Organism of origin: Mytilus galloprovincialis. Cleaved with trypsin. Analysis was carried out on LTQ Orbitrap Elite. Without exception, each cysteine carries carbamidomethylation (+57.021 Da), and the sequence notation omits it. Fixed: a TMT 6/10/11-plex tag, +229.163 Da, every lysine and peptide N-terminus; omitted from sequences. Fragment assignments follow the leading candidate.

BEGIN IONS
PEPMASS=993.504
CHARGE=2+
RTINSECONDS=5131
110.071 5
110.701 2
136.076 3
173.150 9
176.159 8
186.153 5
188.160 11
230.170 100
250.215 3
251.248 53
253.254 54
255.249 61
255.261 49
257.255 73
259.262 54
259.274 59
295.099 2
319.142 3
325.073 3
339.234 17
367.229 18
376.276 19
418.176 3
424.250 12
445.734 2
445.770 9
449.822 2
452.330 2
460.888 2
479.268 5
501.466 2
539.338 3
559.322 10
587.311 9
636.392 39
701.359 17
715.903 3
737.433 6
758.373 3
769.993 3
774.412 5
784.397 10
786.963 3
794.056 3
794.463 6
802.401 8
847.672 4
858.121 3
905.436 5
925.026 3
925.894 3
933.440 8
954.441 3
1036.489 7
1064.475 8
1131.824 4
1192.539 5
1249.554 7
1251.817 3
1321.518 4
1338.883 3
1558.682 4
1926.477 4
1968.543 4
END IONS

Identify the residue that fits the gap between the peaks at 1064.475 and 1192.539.
Difference 128.064, in line with glutamine (Q) (residue mass 128.059).

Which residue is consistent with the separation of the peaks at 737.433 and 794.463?
The residue matching the gap of 57.030 is glycine (G), residue mass 57.021.

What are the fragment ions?
immonium H at 110.07; immonium Y at 136.08; cleaved tag at 230.17; a1 at 339.23; b1 at 367.23; y1 at 376.28; int(MQGT) at 418.18; b2 at 424.25; y2 at 539.34; a3 at 559.32; b3 at 587.31; y3 at 636.39; b4 at 701.36; y4 at 737.43; a5 at 774.41; b5-H2O at 784.40; y5 at 794.46; b5 at 802.40; b6 at 933.44; a7 at 1036.49; b7 at 1064.48; b8 at 1192.54; b9 at 1249.55

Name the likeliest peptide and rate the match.
HGYNTMMQGTPYK
Match confidence: 99%

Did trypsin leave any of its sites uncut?
No, none.

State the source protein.
Vitellogenin domain-containing protein (MGAL_10B076141, A0A8B6HLJ4), residues 204 to 216; it is shared, with other genes numbering 1.

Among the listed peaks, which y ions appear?
y1, y2, y3, y4 and y5.

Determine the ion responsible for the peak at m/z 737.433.
The peak at m/z 737.433 comes from y4, that is, the last 4 residues (TPYK), charge 1+.